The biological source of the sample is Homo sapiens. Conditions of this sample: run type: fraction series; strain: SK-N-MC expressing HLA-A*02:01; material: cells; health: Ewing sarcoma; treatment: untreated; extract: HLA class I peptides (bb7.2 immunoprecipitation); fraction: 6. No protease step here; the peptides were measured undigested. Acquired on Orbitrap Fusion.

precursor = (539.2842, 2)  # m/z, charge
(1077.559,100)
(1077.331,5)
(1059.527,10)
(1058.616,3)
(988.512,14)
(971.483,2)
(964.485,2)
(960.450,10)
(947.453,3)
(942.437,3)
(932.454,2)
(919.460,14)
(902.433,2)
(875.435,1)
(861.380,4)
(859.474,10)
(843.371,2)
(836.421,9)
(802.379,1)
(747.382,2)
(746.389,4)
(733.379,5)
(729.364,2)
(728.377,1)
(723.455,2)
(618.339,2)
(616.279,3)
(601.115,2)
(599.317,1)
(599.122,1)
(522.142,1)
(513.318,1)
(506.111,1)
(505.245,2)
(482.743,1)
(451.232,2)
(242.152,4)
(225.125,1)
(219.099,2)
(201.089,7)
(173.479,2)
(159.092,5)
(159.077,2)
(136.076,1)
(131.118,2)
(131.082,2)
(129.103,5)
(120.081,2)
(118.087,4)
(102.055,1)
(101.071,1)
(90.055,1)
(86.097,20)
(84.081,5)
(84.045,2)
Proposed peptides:
* IQDNKFIEA (very strong)
Chemical formula: C48H76N12O16; Monoisotopic mass: 1076.5502 Da; Mass error: +3.4 ppm; Explained intensity: 66%; Bonds covered: 6 of 8; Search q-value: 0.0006; Species: Homo sapiens; Neutral mass: 1076.554 Da
Matched peaks:
mz,ion
84.05,imm. E-H2O
84.08,imm. K-NH3
86.10,imm. L/I
90.06,y1
101.07,imm. Q
102.06,imm. E
120.08,imm. F
201.09,y2-H2O
219.10,y2
225.13,b2-NH3
242.15,b2
482.74,y8²⁺
505.25,int(DNKF)
599.32,b5
728.38,b6-H2O
729.36,b6-NH3
746.39,b6
836.42,y7
859.47,b7
947.45,y8-NH3
964.49,y8
971.48,b8-NH3
988.51,b8
1077.56,p